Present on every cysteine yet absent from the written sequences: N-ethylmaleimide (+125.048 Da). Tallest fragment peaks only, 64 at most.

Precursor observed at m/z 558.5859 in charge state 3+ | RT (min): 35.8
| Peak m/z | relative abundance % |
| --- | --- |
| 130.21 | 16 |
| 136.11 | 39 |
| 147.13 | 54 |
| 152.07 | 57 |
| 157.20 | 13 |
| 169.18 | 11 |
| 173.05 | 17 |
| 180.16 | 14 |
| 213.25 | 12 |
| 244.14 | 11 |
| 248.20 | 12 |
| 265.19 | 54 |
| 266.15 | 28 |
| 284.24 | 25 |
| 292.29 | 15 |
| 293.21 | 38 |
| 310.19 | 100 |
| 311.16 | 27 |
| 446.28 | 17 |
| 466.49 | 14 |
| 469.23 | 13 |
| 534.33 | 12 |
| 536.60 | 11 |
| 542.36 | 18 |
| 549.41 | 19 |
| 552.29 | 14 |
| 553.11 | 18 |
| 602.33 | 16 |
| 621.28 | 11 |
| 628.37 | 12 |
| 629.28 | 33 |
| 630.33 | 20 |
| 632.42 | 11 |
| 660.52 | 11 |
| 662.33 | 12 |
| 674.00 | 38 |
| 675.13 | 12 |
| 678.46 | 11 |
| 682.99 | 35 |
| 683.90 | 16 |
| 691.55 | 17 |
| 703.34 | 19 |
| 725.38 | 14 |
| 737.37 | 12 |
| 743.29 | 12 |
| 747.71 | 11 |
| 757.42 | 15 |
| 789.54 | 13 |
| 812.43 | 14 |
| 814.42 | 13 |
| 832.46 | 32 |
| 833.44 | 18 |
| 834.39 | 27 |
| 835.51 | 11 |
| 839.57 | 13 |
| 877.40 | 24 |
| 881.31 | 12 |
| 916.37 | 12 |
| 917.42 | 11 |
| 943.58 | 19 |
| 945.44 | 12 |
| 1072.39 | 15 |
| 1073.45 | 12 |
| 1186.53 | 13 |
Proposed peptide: [Acetyl]-HIGYDDSSKGFDYK - 75%
Observed mass: 1672.736 Da
What each peak is:
- 136.11: Imm-Y
- 147.13: y1+
- 152.07: a1+
- 180.16: b1+
- 213.25: y3++
- 265.19: a2+
- 293.21: b2+
- 310.19: y2+
- 466.49: y8++
- 628.37: b5+
- 629.28: y5+
- 674.00: b12-H2O++
- 682.99: b12++
- 691.55: y12++
- 725.38: b6-H2O+
- 743.29: b6+
- 747.71: y13++
- 757.42: y6+

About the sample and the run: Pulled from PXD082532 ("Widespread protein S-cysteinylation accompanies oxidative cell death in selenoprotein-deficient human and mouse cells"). The study's record names Homo sapiens and Mus musculus. Sample conditions: extract: in-gel tryptic digest. Protein digestion was performed with trypsin. Instrument = Orbitrap Fusion Lumos; fragmentation = HCD. MS2 resolution: low (0.5 m/z tolerance).